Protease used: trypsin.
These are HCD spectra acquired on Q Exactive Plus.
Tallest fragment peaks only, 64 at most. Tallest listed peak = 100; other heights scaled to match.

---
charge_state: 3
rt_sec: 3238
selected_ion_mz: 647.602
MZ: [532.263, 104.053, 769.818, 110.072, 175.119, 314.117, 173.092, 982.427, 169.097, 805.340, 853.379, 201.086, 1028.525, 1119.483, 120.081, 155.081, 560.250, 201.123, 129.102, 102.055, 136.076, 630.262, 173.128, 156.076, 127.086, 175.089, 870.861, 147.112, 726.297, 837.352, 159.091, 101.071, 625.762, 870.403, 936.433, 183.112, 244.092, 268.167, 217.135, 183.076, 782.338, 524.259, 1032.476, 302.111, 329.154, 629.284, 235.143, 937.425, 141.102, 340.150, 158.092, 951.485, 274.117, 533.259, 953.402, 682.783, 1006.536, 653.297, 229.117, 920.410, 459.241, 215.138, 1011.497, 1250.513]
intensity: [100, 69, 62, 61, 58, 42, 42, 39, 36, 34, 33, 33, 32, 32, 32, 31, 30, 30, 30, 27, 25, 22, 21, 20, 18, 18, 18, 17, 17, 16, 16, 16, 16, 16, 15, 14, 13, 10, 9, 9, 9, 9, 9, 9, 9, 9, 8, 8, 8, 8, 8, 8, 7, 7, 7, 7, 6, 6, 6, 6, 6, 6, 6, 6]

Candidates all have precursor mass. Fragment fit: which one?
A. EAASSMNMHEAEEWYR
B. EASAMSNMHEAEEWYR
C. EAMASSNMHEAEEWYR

Answer: C
The matched b and y ions number 13 for A, 14 for B and 16 for C.

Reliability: 0.99
Assigned peaks: 104.053 imm(M); 769.818 y12(2+); 110.072 imm(H); 175.119 y1; 314.117 b3-H2O; 173.092 a2; 982.427 y7; 805.340 y13(2+); 853.379 y6; 201.086 b2; 1119.483 y8; 560.250 y8(2+); 102.055 a1; 136.076 imm(Y); 870.861 y14(2+); 726.297 y11(2+); 159.091 imm(W); 625.762 y9(2+); 183.076 b2-H2O; 782.338 y5; 524.259 y3; 158.092 y1-NH3; 682.783 y10(2+); 653.297 y4; 1250.513 y9